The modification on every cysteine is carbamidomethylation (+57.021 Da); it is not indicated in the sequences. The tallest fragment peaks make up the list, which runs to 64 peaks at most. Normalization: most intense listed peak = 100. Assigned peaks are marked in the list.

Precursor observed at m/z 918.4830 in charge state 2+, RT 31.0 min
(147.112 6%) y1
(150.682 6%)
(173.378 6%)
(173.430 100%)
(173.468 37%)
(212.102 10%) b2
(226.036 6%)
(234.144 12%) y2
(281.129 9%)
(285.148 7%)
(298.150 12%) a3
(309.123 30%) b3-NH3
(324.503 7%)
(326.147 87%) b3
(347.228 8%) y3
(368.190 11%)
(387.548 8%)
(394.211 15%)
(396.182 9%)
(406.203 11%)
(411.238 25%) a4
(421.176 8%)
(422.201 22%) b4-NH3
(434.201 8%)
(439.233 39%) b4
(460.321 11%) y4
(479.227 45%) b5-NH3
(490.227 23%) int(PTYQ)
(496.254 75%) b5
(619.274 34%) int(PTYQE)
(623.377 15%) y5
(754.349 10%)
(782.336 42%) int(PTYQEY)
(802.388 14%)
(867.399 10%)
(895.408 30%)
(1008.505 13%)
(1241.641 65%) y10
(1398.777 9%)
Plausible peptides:
  [+26.0157]-QGNLGVPTYQEYIISK	probable
Modified residues: an acetaldehyde adduct on the N-terminus | Theoretical neutral mass: 1834.9465 Da | Share of listed intensity explained: 63% | Backbone bonds with an ion: 10 of 15 | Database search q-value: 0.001 | From protein: Creatinase (HMPREF0397_1178, D5RD93) | Species: Fusobacterium nucleatum

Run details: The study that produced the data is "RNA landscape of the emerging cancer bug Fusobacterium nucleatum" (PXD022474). Sample organism: Fusobacterium nucleatum subsp. nucleatum ATCC 23726. The sample: strain: ATCC 23726. The proteins underwent trypsin digestion. Acquired on Orbitrap Fusion with HCD.